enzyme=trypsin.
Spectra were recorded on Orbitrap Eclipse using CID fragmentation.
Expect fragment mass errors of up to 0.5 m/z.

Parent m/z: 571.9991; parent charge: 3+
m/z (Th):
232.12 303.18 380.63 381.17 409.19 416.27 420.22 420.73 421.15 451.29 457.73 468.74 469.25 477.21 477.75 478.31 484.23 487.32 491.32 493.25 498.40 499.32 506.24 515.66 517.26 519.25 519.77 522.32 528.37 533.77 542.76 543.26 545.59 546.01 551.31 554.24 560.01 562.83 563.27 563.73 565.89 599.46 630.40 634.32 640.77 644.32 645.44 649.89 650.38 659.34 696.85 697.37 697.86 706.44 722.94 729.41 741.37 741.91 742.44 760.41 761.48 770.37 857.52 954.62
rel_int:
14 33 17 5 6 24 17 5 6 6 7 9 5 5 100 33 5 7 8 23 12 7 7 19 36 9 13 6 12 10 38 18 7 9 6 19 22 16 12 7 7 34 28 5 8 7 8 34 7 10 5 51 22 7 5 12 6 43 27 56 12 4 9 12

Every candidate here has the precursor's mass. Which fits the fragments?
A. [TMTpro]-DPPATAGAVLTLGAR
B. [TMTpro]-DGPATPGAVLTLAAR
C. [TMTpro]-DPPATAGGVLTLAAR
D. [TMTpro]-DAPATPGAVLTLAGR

Option: D; peptide: [TMTpro]-DAPATPGAVLTLAGR. The number of matched b and y ions is 10 for A, 4 for B, 7 for C and 15 for D.

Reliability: 99%
Peak assignments: 477.75 -> y10^2; 760.41 -> b5; 697.37 -> b12-H2O^2; 741.91 -> b13^2; 542.76 -> b9^2; 517.26 -> y5; 649.89 -> b11^2; 599.46 -> b10^2; 303.18 -> y3; 630.40 -> y6; 416.27 -> y4; 493.25 -> b8^2; 420.22 -> b1; 232.12 -> y2; 528.37 -> y11^2; 954.62 -> y10; 729.41 -> y7; 761.48 -> b5+i; 533.77 -> b9-H2O^2; 659.34 -> b4; 857.52 -> y9 or b6; 468.74 -> y10-H2O^2; 491.32 -> b2; 457.73 -> b7^2; 706.44 -> b12^2; 484.23 -> b8-H2O^2; 770.37 -> b14^2